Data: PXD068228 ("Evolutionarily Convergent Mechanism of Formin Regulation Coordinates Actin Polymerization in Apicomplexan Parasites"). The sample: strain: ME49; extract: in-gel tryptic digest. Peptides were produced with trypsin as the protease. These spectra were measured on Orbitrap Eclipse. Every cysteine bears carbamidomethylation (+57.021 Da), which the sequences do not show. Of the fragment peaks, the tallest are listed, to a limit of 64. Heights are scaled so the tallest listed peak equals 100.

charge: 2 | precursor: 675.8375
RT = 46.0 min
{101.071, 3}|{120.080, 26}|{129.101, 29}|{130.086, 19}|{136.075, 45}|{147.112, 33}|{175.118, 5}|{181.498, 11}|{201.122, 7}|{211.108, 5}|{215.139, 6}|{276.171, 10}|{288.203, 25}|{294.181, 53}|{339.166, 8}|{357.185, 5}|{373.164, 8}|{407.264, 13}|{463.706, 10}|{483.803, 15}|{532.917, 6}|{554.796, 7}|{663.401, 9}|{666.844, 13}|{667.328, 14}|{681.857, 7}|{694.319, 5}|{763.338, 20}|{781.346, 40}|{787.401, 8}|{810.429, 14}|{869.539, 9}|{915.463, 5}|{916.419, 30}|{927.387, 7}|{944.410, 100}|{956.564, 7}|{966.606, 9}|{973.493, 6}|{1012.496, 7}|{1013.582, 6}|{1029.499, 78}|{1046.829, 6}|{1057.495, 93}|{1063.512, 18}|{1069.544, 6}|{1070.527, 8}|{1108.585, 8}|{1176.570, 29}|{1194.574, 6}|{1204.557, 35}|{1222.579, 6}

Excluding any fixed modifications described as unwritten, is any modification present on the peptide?
No, none to report.

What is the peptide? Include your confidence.
- RAESYSSYIFK (0.99)

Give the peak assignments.
147.112 = y1+ | 294.181 = y2+ | 407.264 = y3+ | 1194.574 = y10+ | 357.185 = b3+ | 694.319 = b6+ | 781.346 = b7+ | 944.410 = b8+ | 1057.495 = b9+ | 1204.557 = b10+ | 129.101 = y1-H2O+ | 130.086 = y1-NH3+ | 276.171 = y2-H2O+ | 763.338 = b7-H2O+ | 927.387 = b8-NH3+ | 463.706 = b8-H2O++ | 916.419 = a8+ | 1029.499 = a9+ | 1176.570 = a10+ | 667.328 = p-NH3++ | 120.080 = immonium F | 136.075 = immonium Y
Another precursor seems to contribute: LRPPAGAPPVGPGASSGANPVR (3+), giving 175.118 = y1+ | 787.401 = y8+ | 915.463 = y10+ | 956.564 = b10+ | 1013.582 = b11+